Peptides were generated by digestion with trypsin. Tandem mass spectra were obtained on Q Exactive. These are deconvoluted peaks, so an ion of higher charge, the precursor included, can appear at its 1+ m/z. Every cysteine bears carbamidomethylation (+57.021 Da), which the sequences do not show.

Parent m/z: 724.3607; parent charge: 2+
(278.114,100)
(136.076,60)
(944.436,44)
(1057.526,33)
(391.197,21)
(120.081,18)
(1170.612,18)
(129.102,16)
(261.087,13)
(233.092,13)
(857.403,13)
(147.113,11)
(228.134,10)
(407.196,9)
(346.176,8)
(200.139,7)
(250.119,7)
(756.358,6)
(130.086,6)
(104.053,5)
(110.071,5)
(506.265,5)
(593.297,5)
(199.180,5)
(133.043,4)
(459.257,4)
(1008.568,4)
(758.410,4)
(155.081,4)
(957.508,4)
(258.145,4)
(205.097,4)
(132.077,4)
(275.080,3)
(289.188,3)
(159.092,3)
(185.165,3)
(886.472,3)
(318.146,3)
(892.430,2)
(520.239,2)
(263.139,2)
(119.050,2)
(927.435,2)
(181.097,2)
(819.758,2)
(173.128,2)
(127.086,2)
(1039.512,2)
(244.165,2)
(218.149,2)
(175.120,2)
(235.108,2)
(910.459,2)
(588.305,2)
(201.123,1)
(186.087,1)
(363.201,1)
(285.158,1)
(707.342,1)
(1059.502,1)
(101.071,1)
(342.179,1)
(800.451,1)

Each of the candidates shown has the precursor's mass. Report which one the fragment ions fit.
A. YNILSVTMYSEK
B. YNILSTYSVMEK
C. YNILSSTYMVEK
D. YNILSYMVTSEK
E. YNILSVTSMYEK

Option B, YNILSTYSVMEK. Series b and y, matched ions: 7 for A, 11 for B, 8 for C, 7 for D and 7 for E.

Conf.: high
Matched peaks: 147.113 -> y1, 407.196 -> y3, 506.265 -> y4, 593.297 -> y5, 756.358 -> y6, 857.403 -> y7, 944.436 -> y8, 1057.526 -> y9, 1170.612 -> y10, 278.114 -> b2, 391.197 -> b3, 129.102 -> y1-H2O, 130.086 -> y1-NH3, 258.145 -> y2-H2O, 1039.512 -> y9-H2O, 261.087 -> b2-NH3, 250.119 -> a2, 363.201 -> a3, 173.128 -> int. LS-CO, 200.139 -> int. NI-CO, 201.123 -> int. LS, 228.134 -> int. NI, 318.146 -> int. SVM, 104.053 -> imm. M, 136.076 -> imm. Y